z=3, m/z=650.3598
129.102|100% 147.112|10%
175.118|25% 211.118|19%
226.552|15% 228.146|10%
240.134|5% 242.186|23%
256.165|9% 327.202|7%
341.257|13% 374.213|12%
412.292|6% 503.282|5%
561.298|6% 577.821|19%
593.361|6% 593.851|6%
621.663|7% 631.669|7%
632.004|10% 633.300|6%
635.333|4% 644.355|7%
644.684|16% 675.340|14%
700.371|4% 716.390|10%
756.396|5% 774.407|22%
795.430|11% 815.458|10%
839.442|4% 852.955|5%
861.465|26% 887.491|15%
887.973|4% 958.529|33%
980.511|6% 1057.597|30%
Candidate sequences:
1. ARPLIEDGQLSHVTTRR, fairly high
Precursor error: -1.4 ppm
Explained intensity: 30%
Backbone bonds with an ion: 6 of 16
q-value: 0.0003
Organism: Fervidobacterium pennivorans
Peaks accounted for:
175.118,y1
211.118,b2-NH3
228.146,b2
577.821,y10 2+
635.333,y11 2+
644.355,parent-H2O 3+
644.684,parent-NH3 3+
700.371,b13-NH3 2+
756.396,y13 2+
795.430,b7
839.442,y7-NH3
852.955,y15-NH3 2+
861.465,y15 2+
887.973,b16 2+
980.511,b9

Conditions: Sample source (organism): Fervidobacterium pennivorans DSM 9078. The study asks which enzymes the thermophilic anaerobe Fervidobacterium pennivorans DSM 9078 uses to degrade chicken feather keratin. Cells were grown with feather or glucose as the sole carbon source, and both the cellular proteome and the exoproteome were analysed by label-free shotgun proteomics. Sample details: strain: DSM 9078; genome: CP003260. Protease: trypsin. The data come from Orbitrap Exploris 480.